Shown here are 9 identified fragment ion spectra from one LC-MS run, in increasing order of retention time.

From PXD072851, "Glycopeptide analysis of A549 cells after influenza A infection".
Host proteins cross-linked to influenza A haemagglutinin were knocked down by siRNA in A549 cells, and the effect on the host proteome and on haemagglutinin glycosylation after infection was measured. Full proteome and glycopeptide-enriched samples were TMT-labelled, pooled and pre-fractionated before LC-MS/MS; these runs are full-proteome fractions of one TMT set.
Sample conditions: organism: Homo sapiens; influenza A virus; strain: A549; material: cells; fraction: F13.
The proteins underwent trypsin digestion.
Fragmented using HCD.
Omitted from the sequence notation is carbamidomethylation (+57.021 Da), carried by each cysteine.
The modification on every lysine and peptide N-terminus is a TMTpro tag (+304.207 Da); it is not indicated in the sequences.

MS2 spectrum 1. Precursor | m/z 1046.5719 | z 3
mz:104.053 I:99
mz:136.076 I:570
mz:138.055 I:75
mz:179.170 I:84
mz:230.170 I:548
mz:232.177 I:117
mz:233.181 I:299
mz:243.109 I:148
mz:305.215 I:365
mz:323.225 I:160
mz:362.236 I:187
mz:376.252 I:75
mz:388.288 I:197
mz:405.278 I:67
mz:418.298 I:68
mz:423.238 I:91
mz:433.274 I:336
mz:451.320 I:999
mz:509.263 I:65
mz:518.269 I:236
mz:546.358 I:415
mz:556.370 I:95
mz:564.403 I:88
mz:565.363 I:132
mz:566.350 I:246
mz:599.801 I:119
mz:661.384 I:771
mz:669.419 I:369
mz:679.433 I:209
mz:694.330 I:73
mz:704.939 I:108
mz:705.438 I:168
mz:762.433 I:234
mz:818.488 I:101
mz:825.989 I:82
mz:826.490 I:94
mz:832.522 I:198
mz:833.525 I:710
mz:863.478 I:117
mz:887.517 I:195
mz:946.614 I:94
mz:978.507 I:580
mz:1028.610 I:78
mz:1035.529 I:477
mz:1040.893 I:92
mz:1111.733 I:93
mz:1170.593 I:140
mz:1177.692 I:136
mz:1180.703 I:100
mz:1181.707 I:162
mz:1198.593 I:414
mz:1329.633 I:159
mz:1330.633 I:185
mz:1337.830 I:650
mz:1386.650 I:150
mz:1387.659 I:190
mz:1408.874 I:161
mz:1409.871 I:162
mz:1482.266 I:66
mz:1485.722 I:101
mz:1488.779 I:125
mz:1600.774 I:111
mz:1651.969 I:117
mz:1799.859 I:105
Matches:
#1 GALDTTDGYMGVNQAPEKLDK with an M+2 precursor (0.98)
Modified residues: only the fixed ones | Chemical formula: C118[13C]21H226N28[15N]6O44S
Ion assignments:
m/z 104.05: immonium M
m/z 136.08: immonium Y
m/z 243.11: internal NQ
m/z 305.22: intact tag
m/z 362.24: b1
m/z 405.28: a2
m/z 433.27: b2
m/z 451.32: y1
m/z 546.36: b3
m/z 556.37: y4²⁺
m/z 566.35: y2
m/z 661.38: b4
m/z 669.42: y6²⁺
m/z 679.43: y3
m/z 704.94: y7²⁺
m/z 705.44: y7²⁺ iso1
m/z 762.43: b5
m/z 825.99: y9²⁺
m/z 826.49: y9²⁺ iso1
m/z 863.48: b6
m/z 887.52: internal PEKLD
m/z 978.51: b7
m/z 1035.53: b8
m/z 1111.73: y4
m/z 1170.59: a9
m/z 1198.59: b9
m/z 1329.63: b10
m/z 1330.63: b10 iso1
m/z 1337.83: y6
m/z 1386.65: b11
m/z 1387.66: b11 iso1
m/z 1408.87: y7
m/z 1409.87: y7 iso1
m/z 1485.72: b12

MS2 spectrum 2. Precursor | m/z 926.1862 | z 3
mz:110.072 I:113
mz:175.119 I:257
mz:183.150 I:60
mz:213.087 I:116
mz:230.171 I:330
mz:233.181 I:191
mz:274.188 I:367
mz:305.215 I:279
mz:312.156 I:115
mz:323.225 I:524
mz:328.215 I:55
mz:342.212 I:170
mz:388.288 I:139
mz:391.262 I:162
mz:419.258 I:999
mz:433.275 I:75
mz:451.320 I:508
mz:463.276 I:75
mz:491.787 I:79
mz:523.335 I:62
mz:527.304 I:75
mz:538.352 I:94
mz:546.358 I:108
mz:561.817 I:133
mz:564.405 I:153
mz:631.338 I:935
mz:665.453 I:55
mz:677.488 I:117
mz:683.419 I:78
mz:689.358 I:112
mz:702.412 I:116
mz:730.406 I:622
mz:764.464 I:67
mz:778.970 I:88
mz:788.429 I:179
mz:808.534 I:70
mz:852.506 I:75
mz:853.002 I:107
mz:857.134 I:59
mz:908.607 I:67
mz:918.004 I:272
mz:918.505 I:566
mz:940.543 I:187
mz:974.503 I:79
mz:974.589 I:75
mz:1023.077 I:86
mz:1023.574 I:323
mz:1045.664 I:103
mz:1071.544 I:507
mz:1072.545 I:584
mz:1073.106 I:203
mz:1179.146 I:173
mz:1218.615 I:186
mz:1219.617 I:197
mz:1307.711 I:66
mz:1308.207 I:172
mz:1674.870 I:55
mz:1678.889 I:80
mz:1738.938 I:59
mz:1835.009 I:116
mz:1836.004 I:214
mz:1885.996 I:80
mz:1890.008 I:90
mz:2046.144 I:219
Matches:
#1 NPDVPLPSKFPGEVGTAGEVR with an M+2 precursor (0.99)
Modified residues: only the fixed ones | Chemical formula: C112[13C]14H202N28[15N]4O37
Ion assignments:
m/z 175.12: y1
m/z 213.09: internal PD
m/z 274.19: y2
m/z 305.22: intact tag
m/z 312.16: internal PDV
m/z 391.26: a1
m/z 419.26: b1
m/z 631.34: b3
m/z 689.36: y7
m/z 702.41: a4
m/z 730.41: b4
m/z 764.46: internal PSKF
m/z 778.97: b9²⁺
m/z 788.43: y8
m/z 852.51: b10²⁺
m/z 853.00: b10²⁺ iso1
m/z 918.00: y15²⁺
m/z 918.51: y15²⁺ iso1
m/z 940.54: b6
m/z 1023.08: y17²⁺
m/z 1023.57: y17²⁺ iso1
m/z 1071.54: y11
m/z 1072.55: y11 iso1
m/z 1218.62: y12
m/z 1219.62: y12 iso1
m/z 1835.01: y15
m/z 1836.00: y15 iso1

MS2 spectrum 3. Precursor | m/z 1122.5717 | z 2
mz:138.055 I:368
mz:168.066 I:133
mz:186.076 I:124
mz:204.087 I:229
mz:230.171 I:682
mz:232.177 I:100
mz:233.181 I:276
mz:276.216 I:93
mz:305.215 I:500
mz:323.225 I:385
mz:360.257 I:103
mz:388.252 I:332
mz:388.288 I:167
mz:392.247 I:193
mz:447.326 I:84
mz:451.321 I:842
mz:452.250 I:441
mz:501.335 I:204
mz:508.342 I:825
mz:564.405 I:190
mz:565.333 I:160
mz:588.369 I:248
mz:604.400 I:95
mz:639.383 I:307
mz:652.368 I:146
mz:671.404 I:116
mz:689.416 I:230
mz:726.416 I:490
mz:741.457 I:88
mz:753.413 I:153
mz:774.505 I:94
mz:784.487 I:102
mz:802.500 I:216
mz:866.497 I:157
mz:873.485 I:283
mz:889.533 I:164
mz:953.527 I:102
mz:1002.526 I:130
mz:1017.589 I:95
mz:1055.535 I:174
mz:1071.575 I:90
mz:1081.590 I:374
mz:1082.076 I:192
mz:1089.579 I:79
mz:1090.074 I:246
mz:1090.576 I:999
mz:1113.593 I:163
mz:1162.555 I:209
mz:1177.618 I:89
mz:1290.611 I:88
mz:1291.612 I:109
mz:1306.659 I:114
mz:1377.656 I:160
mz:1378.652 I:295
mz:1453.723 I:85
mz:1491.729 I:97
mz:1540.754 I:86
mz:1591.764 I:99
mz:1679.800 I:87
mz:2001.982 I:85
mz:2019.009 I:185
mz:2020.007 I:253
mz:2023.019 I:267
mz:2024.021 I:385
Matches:
#1 M(+15.99)LSTLSQCEFSMGK with an M+1 precursor (0.98)
Modified residues: oxidation on M1 | Chemical formula: C83[13C]14H161N19[15N]4O30S3
Ion assignments:
m/z 305.22: intact tag
m/z 451.32: y1
m/z 452.25: b1
m/z 501.34: b2-CH4SO
m/z 508.34: y2
m/z 565.33: b2
m/z 588.37: b3-CH4SO
m/z 639.38: y3
m/z 652.37: b3
m/z 689.42: b4-CH4SO
m/z 726.42: y4
m/z 753.41: b4
m/z 802.50: b5-CH4SO
m/z 866.50: b5
m/z 873.49: y5
m/z 889.53: b6-CH4SO
m/z 953.53: b6
m/z 1002.53: y6
m/z 1017.59: b7-CH4SO
m/z 1081.59: b7
m/z 1090.07: precursor-CH4SO²⁺
m/z 1090.58: precursor-CH4SO²⁺ iso1
m/z 1162.56: y7
m/z 1177.62: b8-CH4SO
m/z 1290.61: y8
m/z 1291.61: y8 iso1
m/z 1306.66: b9-CH4SO
m/z 1377.66: y9
m/z 1378.65: y9 iso1

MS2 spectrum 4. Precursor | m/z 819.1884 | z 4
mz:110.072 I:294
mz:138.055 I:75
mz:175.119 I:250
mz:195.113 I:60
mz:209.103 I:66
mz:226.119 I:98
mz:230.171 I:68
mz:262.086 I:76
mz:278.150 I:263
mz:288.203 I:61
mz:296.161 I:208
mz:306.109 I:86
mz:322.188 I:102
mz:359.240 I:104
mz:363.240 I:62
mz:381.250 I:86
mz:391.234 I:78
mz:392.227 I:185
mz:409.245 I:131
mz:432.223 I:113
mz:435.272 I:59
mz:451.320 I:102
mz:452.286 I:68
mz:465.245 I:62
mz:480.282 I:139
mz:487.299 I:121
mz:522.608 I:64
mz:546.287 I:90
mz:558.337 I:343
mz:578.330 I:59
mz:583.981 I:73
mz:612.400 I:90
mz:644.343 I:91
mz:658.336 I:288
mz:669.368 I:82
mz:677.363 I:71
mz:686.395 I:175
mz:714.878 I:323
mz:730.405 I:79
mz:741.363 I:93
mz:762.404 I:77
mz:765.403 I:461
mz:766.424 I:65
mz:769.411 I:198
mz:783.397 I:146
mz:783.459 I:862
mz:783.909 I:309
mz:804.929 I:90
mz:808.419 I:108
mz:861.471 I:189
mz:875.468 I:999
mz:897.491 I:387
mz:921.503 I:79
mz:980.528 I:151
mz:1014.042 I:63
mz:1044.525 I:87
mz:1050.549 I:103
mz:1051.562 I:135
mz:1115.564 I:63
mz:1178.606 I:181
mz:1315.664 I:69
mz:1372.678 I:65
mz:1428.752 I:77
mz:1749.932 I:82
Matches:
#1 CITELEQHLHAIPPTLAM(+15.99)NPQAQALR with an M+1 precursor (0.99)
Modified residues: oxidation on M18 | Chemical formula: C136[13C]7H235N39[15N]2O42S2
Ion assignments:
m/z 110.07: immonium H
m/z 175.12: y1
m/z 195.11: internal PP
m/z 209.10: internal HA
m/z 226.12: internal PQ
m/z 262.09: internal M(+15.99)N
m/z 278.15: internal PPT-H2O
m/z 288.20: y2
m/z 296.16: internal PPT
m/z 322.19: internal LHA
m/z 359.24: y3
m/z 392.23: y7²⁺
m/z 409.25: internal IPPT
m/z 435.27: internal LHAI
m/z 465.25: b1
m/z 480.28: internal PPTLA
m/z 487.30: y4
m/z 522.61: b10³⁺
m/z 546.29: b11³⁺
m/z 558.34: y5
m/z 578.33: b2
m/z 583.98: b12³⁺
m/z 658.34: b8²⁺
m/z 669.37: y6-NH3
m/z 686.40: y6
m/z 714.88: b9²⁺
m/z 730.41: y14-CH4SO²⁺
m/z 762.40: y14²⁺
m/z 766.42: y7-NH3
m/z 808.42: b4
m/z 875.47: b12²⁺
m/z 897.49: y8
m/z 921.50: b5
m/z 980.53: y9-CH4SO
m/z 1014.04: b15-H2O²⁺
m/z 1044.53: y9
m/z 1050.55: b6
m/z 1051.56: y10-CH4SO
m/z 1115.56: y10
m/z 1178.61: b7
m/z 1315.66: b8
m/z 1428.75: b9
m/z 1749.93: b12

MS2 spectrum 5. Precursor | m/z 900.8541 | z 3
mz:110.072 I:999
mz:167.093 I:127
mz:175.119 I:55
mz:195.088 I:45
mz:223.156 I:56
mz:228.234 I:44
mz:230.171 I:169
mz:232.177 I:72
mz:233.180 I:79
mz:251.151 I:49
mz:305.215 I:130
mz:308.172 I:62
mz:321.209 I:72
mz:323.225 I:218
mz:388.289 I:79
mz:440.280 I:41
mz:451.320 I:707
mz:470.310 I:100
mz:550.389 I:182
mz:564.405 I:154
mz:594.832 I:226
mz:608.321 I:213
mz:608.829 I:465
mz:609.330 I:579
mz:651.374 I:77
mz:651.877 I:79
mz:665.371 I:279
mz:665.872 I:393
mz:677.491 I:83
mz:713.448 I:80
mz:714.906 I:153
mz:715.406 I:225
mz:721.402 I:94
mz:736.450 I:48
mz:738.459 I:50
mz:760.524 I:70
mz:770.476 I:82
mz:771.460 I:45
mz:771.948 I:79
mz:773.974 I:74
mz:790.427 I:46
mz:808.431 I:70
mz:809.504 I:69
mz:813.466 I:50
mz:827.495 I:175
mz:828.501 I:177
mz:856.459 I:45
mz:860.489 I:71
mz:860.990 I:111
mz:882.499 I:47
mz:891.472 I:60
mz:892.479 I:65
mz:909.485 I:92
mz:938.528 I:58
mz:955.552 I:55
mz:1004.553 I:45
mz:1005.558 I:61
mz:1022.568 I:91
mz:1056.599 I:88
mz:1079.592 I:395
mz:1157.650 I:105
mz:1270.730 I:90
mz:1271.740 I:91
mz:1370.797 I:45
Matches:
#1 TSDISTLGHLVITTQGGYVK with an M+2 precursor (0.99)
Modified residues: only the fixed ones | Chemical formula: C108[13C]14H202N26[15N]4O37
Ion assignments:
m/z 110.07: immonium H
m/z 167.09: internal GH-CO
m/z 195.09: internal GH
m/z 223.16: internal HL-CO
m/z 251.15: internal HL
m/z 305.22: intact tag
m/z 308.17: internal LGH
m/z 451.32: y1
m/z 550.39: y2
m/z 608.32: b3
m/z 608.83: b9²⁺
m/z 609.33: b9²⁺ iso1
m/z 665.37: b10²⁺
m/z 665.87: b10²⁺ iso1
m/z 713.45: y3
m/z 714.91: b11²⁺
m/z 715.41: b11²⁺ iso1
m/z 721.40: b4
m/z 770.48: y4
m/z 790.43: b5-H2O
m/z 808.43: b5
m/z 827.50: y5
m/z 828.50: y5 iso1
m/z 891.47: b6-H2O
m/z 892.48: b6-H2O iso1
m/z 909.49: b6
m/z 938.53: y6-NH3
m/z 955.55: y6
m/z 1004.55: b7-H2O
m/z 1005.56: b7-H2O iso1
m/z 1022.57: b7
m/z 1056.60: y7
m/z 1079.59: b8
m/z 1157.65: y8
m/z 1270.73: y9
m/z 1271.74: y9 iso1

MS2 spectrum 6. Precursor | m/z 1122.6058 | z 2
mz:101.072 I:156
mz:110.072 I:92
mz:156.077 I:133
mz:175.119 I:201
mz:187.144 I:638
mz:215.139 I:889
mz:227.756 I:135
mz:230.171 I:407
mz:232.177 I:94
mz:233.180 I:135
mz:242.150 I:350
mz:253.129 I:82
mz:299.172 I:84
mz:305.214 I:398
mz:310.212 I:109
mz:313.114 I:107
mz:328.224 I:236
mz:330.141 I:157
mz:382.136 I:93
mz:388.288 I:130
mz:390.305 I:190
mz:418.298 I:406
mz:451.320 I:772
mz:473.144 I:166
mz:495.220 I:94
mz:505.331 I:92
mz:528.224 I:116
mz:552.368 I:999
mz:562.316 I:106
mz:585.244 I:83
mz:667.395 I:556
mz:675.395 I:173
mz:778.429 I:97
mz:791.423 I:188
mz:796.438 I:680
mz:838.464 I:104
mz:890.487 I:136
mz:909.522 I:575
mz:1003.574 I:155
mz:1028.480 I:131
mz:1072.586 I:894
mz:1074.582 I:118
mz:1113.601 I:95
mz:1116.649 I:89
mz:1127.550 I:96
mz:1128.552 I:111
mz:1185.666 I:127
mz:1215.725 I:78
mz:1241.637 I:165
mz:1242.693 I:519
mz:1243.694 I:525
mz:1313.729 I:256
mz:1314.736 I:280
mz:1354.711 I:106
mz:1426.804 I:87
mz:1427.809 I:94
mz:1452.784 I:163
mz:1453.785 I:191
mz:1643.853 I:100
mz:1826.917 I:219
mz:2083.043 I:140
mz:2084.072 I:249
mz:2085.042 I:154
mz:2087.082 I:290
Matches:
#1 ISNGDVILVYGCSSLVSR with an M+1 precursor (0.90)
Modified residues: only the fixed ones | Chemical formula: C91[13C]7H164N24[15N]2O31S
Ion assignments:
m/z 175.12: y1
m/z 305.21: intact tag
m/z 390.31: a1
m/z 418.30: b1
m/z 505.33: b2
m/z 791.42: b5
m/z 890.49: b6
m/z 1003.57: b7
m/z 1028.48: y9
m/z 1113.60: precursor-NH3²⁺
m/z 1116.65: b8
m/z 1127.55: y10
m/z 1128.55: y10 iso1
m/z 1215.73: b9
m/z 1452.78: y13
m/z 1453.79: y13 iso1

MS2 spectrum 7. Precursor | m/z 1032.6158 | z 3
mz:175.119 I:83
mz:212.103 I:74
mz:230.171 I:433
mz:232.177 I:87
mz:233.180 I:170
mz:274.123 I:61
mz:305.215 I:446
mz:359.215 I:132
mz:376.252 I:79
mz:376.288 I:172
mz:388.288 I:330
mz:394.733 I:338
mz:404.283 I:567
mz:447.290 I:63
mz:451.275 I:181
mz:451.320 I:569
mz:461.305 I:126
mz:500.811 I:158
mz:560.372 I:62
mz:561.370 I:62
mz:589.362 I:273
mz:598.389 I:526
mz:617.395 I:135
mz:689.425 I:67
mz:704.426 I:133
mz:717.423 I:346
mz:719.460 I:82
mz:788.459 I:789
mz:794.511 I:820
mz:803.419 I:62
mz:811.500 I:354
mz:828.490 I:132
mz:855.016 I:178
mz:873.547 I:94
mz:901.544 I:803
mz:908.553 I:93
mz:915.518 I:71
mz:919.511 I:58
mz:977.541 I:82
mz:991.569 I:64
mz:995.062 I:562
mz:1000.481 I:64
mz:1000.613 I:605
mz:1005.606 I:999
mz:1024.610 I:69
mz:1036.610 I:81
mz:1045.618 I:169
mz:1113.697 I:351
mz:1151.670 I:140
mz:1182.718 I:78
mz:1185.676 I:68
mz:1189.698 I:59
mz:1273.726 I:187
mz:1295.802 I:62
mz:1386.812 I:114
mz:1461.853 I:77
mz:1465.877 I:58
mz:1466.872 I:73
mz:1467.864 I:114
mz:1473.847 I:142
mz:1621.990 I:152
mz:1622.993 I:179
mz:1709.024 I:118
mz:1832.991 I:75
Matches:
#1 VGQQAIVLCISPSKPNPVFK with an M+1 precursor (0.99)
Modified residues: only the fixed ones | Chemical formula: C123[13C]21H239N29[15N]6O36S
Ion assignments:
m/z 212.10: internal PN
m/z 274.12: internal LC
m/z 305.22: intact tag
m/z 376.29: a1
m/z 404.28: b1
m/z 451.32: y1
m/z 461.31: b2
m/z 561.37: a3
m/z 589.36: b3
m/z 598.39: y2
m/z 617.40: internal PSK
m/z 689.43: a4
m/z 704.43: internal SPSK
m/z 717.42: b4
m/z 719.46: y7²⁺
m/z 788.46: b5
m/z 794.51: y4
m/z 811.50: y9²⁺
m/z 828.49: internal PSKPN
m/z 855.02: y10²⁺
m/z 873.55: a6
m/z 901.54: b6
m/z 908.55: y5
m/z 991.57: y12²⁺
m/z 1000.61: b7
m/z 1005.61: y6
m/z 1036.61: b14-H2O²⁺
m/z 1045.62: b14²⁺
m/z 1113.70: b8
m/z 1273.73: b9
m/z 1386.81: b10
m/z 1473.85: b11
m/z 1621.99: y9
m/z 1622.99: y9 iso1
m/z 1709.02: y10

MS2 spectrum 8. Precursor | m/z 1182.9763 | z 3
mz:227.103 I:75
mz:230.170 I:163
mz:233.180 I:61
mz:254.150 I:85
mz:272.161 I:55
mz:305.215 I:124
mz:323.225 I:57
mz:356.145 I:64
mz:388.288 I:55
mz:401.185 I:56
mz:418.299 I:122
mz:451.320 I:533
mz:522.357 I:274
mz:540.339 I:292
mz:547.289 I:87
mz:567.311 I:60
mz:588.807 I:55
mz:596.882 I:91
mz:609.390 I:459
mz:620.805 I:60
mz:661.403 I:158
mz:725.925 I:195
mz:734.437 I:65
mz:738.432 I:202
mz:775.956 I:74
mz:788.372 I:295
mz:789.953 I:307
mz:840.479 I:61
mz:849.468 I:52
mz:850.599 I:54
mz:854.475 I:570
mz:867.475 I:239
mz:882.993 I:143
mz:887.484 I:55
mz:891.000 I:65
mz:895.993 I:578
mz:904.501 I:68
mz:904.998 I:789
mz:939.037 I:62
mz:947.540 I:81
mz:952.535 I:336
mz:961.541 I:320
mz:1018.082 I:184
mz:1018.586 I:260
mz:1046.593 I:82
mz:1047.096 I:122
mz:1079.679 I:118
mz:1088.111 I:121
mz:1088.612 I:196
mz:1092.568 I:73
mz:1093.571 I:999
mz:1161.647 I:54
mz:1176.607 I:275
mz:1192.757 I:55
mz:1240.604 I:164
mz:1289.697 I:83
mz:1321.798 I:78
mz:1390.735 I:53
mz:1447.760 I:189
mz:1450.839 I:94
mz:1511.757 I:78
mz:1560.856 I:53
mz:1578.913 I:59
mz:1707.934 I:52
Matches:
#1 LKNDIEEQETLLGTIM(+15.99)PEEESAK with an M+1 precursor (0.99)
Modified residues: oxidation on M16 | Chemical formula: C135[13C]21H260N30[15N]6O53S
Ion assignments:
m/z 227.10: internal PE
m/z 254.15: internal LGT-H2O
m/z 272.16: internal LGT
m/z 305.22: intact tag
m/z 356.15: internal PEE
m/z 418.30: b1
m/z 451.32: y1
m/z 522.36: y2
m/z 540.34: b4²⁺
m/z 547.29: y7²⁺
m/z 588.81: y8-CH4SO²⁺
m/z 596.88: b5²⁺
m/z 609.39: y3
m/z 620.81: y8²⁺
m/z 661.40: b6²⁺
m/z 725.93: b7²⁺
m/z 738.43: y4
m/z 789.95: b8²⁺
m/z 849.47: y5-H2O
m/z 850.60: b2
m/z 854.48: b9²⁺
m/z 867.48: y5
m/z 895.99: b10-H2O²⁺
m/z 905.00: b10²⁺
m/z 952.54: b11-H2O²⁺
m/z 961.54: b11²⁺
m/z 1018.08: b12²⁺
m/z 1018.59: b12²⁺ iso1
m/z 1046.59: b13²⁺
m/z 1047.10: b13²⁺ iso1
m/z 1079.68: b4
m/z 1088.11: b14-H2O²⁺
m/z 1088.61: b14-NH3²⁺
m/z 1093.57: y7
m/z 1176.61: y8-CH4SO
m/z 1192.76: b5
m/z 1240.60: y8
m/z 1289.70: y9-CH4SO
m/z 1321.80: b6
m/z 1390.74: y10-CH4SO
m/z 1447.76: y11-CH4SO
m/z 1450.84: b7
m/z 1511.76: y11
m/z 1578.91: b8
m/z 1707.93: b9

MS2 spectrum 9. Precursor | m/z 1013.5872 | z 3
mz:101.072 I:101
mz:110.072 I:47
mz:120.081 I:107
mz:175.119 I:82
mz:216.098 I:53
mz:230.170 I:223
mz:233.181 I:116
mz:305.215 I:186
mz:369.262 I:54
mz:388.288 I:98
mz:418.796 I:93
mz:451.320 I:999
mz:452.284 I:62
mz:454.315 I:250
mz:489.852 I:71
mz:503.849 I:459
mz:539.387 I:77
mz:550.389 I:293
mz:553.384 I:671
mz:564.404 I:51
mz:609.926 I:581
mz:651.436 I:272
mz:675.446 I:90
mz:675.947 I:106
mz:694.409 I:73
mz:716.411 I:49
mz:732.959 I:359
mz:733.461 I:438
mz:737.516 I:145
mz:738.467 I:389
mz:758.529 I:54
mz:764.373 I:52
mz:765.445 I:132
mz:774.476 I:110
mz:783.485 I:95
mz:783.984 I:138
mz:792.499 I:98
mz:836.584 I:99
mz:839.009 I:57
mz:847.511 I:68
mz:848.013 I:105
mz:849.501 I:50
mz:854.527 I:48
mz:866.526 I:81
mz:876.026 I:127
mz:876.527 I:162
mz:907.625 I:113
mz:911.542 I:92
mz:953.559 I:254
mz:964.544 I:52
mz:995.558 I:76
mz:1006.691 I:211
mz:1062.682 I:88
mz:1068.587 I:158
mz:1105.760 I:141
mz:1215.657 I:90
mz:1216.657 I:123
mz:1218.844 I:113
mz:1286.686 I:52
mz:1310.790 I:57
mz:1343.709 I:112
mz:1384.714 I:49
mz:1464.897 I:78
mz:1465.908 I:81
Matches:
#1 KVAVVLMDTQGAFDSQSTVK with an M+2 precursor (0.99)
Modified residues: only the fixed ones | Chemical formula: C116[13C]21H229N27[15N]6O40S
Ion assignments:
m/z 101.07: immonium Q
m/z 120.08: immonium F
m/z 216.10: internal SQ
m/z 305.22: intact tag
m/z 369.26: b1²⁺
m/z 418.80: b2²⁺
m/z 451.32: y1
m/z 454.32: b3²⁺
m/z 503.85: b4²⁺
m/z 550.39: y2
m/z 553.38: b5²⁺
m/z 609.93: b6²⁺
m/z 651.44: y3
m/z 675.45: b7²⁺
m/z 675.95: b7²⁺ iso1
m/z 732.96: b8²⁺
m/z 733.46: b8²⁺ iso1
m/z 737.52: b1
m/z 738.47: y4
m/z 774.48: b9-H2O²⁺
m/z 783.49: b9²⁺
m/z 783.98: b9²⁺ iso1
m/z 836.58: b2
m/z 847.51: b10²⁺
m/z 848.01: b10²⁺ iso1
m/z 849.50: y5-NH3
m/z 866.53: y5
m/z 876.03: b11²⁺
m/z 876.53: b11²⁺ iso1
m/z 907.63: b3
m/z 911.54: b12²⁺
m/z 953.56: y6
m/z 1006.69: b4
m/z 1068.59: y7
m/z 1105.76: b5
m/z 1215.66: y8
m/z 1216.66: y8 iso1
m/z 1218.84: b6
m/z 1286.69: y9
m/z 1343.71: y10